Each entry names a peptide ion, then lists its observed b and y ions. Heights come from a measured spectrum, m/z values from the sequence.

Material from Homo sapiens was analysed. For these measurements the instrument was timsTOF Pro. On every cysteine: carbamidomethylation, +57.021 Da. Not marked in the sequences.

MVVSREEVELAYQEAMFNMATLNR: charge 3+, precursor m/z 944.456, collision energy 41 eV
> [574.331, 12] y5
> [705.371, 100] y6
> [794.866, 73] y13(2+)
> [819.414, 64] y7
> [831.403, 91] b7
> [832.403, 96] b14(2+)
> [966.483, 25] y8
> [1059.514, 69] b9
> [1097.523, 44] y9
> [1172.598, 13] b10
> [1243.635, 40] b11
> [1534.757, 27] b13

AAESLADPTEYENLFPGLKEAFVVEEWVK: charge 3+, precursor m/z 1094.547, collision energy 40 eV
> [359.156, 43] b4
> [472.240, 56] b5
> [543.277, 100] b6
> [658.304, 99] b7
> [789.414, 44] y6
> [815.946, 38] y14(2+)
> [889.480, 26] y15(2+)
> [985.447, 6] b10
> [1067.565, 28] y18(2+)
> [1088.526, 14] b20(2+)
> [1149.096, 30] y19(2+)
> [1197.579, 38] b22(2+)
> [1213.618, 33] y20(2+)
> [1312.668, 41] y22(2+)
> [1370.181, 28] y23(2+)
> [1405.700, 46] y24(2+)
> [1505.758, 36] y26(2+)
> [1651.749, 20] b15

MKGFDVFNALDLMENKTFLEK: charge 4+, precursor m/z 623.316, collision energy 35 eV
> [290.133, 62] b5(2+)
> [464.233, 75] b4
> [504.772, 65] y8(2+)
> [536.308, 23] y4
> [570.292, 46] y9(2+)
> [579.260, 47] b5
> [626.834, 50] y10(2+)
> [678.328, 52] b6
> [740.889, 100] y12(2+)
> [776.408, 39] y13(2+)
> [825.396, 54] b7
> [879.493, 49] y7
> [939.439, 35] b8
> [1008.536, 25] y8
> [1010.476, 22] b9
> [1139.577, 38] y9

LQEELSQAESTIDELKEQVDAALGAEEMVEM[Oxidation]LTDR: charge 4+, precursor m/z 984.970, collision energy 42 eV
> [371.193, 82] b3
> [440.216, 9] y7(2+)
> [500.235, 76] b4
> [504.278, 97] y4
> [613.319, 49] b5
> [634.779, 100] y10(2+)
> [651.313, 47] y5
> [755.350, 58] y13(2+)
> [780.356, 69] y6
> [828.410, 18] b7
> [879.424, 43] y7
> [899.447, 58] b8
> [1010.465, 60] y8
> [1028.490, 54] b9
> [1086.039, 85] b19(2+)
> [1143.553, 62] b20(2+)
> [1179.071, 73] b21(2+)
> [1214.590, 94] b22(2+)
> [1268.550, 58] y10
> [1396.608, 17] y12
> [1411.675, 78] y25(2+)

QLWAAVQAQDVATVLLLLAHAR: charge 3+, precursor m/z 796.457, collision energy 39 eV
> [383.215, 38] y3
> [428.229, 39] b3
> [454.252, 45] y4
> [499.266, 42] b4
> [567.336, 100] y5
> [570.303, 51] b5
> [680.420, 40] y6
> [760.451, 52] y14(2+)
> [793.504, 32] y7
> [795.970, 22] y15(2+)
> [797.430, 54] b7
> [859.999, 38] y16(2+)
> [906.588, 6] y8
> [909.533, 29] y17(2+)
> [945.052, 55] y18(2+)
> [980.571, 55] y19(2+)
> [1005.657, 24] y9
> [1073.610, 62] y20(2+)
> [1106.704, 29] y10
> [1111.553, 28] b10

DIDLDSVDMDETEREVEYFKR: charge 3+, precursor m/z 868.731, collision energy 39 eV
> [344.145, 100] b3
> [457.229, 84] b4
> [572.256, 70] b5
> [613.346, 53] y4
> [742.388, 45] y5
> [841.457, 84] y6
> [866.404, 67] y13(2+)
> [873.384, 68] b8
> [923.917, 81] y14(2+)
> [973.452, 100] y15(2+)
> [1016.968, 60] y16(2+)
> [1074.481, 52] y17(2+)
> [1131.023, 77] y18(2+)
> [1188.537, 72] y19(2+)